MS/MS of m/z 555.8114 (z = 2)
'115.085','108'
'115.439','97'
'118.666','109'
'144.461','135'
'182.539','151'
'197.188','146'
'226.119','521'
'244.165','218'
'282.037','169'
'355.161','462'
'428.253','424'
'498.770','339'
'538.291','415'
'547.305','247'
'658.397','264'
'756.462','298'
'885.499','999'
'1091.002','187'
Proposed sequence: PQEVTKPSPK
Certainty: 80%
Not ruled out: other (confidence 20%)
Measured neutral mass: 1109.608 Da
Peak annotations:
ion	m/z
y8	885.499
b2	226.119
b3	355.161
y4	428.253
y9-NH3++	498.770
y7	756.462
y2	244.165

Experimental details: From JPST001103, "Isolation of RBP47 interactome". The sample comes from Arabidopsis thaliana. The sample: material: leaf; extract: anti-GFP immunoprecipitate, on-bead tryptic digest. Enzymatic digestion was performed using trypsin. Instrument for these spectra: LTQ Orbitrap.